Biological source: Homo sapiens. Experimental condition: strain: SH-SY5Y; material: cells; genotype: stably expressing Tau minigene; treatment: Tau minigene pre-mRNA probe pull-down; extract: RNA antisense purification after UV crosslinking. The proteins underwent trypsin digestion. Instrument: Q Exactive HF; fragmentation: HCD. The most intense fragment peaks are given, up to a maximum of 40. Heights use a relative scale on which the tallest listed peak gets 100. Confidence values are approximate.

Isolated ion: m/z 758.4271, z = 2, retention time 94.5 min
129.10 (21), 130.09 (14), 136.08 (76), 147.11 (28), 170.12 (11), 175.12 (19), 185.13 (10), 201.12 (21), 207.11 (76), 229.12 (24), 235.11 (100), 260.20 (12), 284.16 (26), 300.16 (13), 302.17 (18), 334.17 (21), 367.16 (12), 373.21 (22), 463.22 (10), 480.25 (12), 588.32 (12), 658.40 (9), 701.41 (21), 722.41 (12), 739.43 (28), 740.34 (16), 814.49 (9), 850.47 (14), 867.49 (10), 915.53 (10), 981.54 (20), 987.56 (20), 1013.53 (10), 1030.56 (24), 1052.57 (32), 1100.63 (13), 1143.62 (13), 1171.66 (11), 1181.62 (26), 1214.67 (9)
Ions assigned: 175.12 y1, 284.16 b3-H2O, 300.16 int. AID, 302.17 b3, 373.21 b4, 588.32 y4, 701.41 y5, 814.49 y6, 915.53 y7, 1013.53 y8-NH3, 1030.56 y8, 1214.67 y10
Leading candidate: TSIAIDTIINQK(+43.01)R (90%)
Mods: carbamylation on K12 | Precursor mass error: -1.3 ppm | From protein: ATP synthase F(1) complex subunit alpha, mitochondrial (ATP5F1A, P25705) | Residues: 219-231 | Protein's organism: Homo sapiens | Neutral mass: 1514.840 Da | Residues whose order the peaks leave open: T1-I3, N10-K12